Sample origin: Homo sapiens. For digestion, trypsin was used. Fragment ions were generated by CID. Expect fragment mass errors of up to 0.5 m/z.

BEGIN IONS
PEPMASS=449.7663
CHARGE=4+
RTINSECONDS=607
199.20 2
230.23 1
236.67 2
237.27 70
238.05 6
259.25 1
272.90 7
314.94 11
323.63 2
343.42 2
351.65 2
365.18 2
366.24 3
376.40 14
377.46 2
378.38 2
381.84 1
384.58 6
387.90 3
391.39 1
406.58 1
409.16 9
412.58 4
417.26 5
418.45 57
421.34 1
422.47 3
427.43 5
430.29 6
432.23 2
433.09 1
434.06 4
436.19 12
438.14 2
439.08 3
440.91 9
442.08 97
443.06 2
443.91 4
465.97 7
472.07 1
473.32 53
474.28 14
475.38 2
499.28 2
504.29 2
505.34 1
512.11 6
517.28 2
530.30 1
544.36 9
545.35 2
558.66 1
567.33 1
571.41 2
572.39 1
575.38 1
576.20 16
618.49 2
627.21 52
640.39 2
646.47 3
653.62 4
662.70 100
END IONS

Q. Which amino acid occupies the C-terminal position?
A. Lysine (K)

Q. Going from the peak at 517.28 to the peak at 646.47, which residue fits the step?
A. The step is 129.19; glutamate (E) has residue mass 129.04 and matches it.

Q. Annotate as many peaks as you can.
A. y(2)²⁺ 237.27 | y(1) 376.40 | y(1) M+1 377.46 | b(2) 430.29 | b(6)²⁺ 465.97 | y(2) 473.32 | y(2) M+1 474.28 | b(3) 517.28 | y(3) 544.36 | y(3) M+1 545.35 | y(8)²⁺ 576.20 | b(9)²⁺ 627.21 | y(9)²⁺ 640.39 | b(4) 646.47 | b(10)²⁺ 662.70

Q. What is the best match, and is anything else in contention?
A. [+229.1629]-SISEQRPPQAPK[+229.1629]
Confidence in the match: 0.99

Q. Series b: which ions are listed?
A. b2, b3, b4, b6, b9 and b10.

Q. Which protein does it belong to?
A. NHS-like protein 3 (NHSL3, Q9P206), residues 946 to 957.